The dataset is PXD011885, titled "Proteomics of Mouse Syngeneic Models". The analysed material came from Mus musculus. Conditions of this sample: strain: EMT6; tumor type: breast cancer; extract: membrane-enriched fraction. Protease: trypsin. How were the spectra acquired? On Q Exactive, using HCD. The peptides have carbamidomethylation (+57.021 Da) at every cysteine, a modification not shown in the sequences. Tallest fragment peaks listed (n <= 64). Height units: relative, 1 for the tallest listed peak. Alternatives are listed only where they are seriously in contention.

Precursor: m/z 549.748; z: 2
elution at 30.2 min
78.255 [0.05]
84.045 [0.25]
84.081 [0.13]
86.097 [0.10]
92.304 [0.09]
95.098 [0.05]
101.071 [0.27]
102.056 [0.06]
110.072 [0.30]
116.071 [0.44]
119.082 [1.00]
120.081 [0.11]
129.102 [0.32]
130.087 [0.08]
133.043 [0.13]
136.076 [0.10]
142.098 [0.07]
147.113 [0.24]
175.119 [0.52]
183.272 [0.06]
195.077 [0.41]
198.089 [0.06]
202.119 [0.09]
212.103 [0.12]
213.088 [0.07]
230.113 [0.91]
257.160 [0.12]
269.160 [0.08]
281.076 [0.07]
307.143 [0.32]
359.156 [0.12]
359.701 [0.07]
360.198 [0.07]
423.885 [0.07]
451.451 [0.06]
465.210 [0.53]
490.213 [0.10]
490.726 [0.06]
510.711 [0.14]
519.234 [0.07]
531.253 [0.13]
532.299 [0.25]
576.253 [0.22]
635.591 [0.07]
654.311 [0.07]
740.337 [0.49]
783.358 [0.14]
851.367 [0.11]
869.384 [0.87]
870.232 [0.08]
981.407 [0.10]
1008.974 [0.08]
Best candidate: TQEFQSACK
Chance of being right: 99%
Alternative assignments: none close
Mods: only the fixed ones; Formula: C45H71N13O17S; Monoisotopic mass: 1097.4812 Da; Explained intensity: 51%; Bond coverage: 5 of 8; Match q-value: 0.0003; Measured neutral mass: 1097.481 Da; Order not fixed by the main ion series: T1-Q2, F4-Q5, S6-A7
Peaks accounted for: 230.113 (b2), 869.384 (y7), 465.210 (y4), 740.337 (y6), 307.143 (y2), 129.102 (y1-H2O), 101.071 (immonium Q), 84.045 (immonium E-H2O), 147.113 (y1), 133.043 (immonium C(cam)), 84.081 (immonium K-NH3), 359.156 (b3), 212.103 (b2-H2O), 851.367 (y7-H2O), 120.081 (immonium F), 490.213 (y8-H2O++), 202.119 (a2), 130.087 (y1-NH3), 213.088 (b2-NH3), 102.056 (immonium E)